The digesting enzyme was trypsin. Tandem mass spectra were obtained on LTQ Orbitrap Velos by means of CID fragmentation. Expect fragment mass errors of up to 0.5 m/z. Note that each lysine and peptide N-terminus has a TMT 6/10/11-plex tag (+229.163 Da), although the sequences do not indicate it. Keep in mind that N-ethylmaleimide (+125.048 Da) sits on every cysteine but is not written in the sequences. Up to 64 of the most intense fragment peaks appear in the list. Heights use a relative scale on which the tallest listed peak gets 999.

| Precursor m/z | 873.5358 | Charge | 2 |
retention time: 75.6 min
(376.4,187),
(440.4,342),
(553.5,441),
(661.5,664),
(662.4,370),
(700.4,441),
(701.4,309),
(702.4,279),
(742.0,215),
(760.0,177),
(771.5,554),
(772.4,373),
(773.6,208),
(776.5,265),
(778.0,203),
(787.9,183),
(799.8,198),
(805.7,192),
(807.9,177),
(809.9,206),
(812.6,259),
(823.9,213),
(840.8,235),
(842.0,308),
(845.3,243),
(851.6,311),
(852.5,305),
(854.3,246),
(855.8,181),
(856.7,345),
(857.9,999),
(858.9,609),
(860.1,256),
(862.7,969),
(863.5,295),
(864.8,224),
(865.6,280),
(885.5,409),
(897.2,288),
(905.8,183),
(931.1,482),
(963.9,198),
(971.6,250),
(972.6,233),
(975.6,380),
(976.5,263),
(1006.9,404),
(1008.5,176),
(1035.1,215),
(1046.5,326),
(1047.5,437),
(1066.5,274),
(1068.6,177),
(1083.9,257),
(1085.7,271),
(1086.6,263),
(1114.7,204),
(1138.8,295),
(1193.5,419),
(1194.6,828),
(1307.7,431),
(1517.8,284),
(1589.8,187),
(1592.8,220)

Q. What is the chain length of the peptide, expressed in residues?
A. Its length is 12 residues.

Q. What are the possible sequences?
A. PIIFALSNPTSK, probability 0.99

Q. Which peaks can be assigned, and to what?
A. 376.4 is y1, 440.4 is b2, 553.5 is b3, 661.5 is y4, 662.4 is y4 13C, 700.4 is b4, 771.5 is b5, 862.7 is y6, 863.5 is y6 13C, 864.8 is precursor-H2O 2+, 971.6 is b7, 975.6 is y7, 976.5 is y7 13C, 1046.5 is y8, 1068.6 is b8-NH3, 1085.7 is b8, 1193.5 is y9

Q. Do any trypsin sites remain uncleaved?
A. None.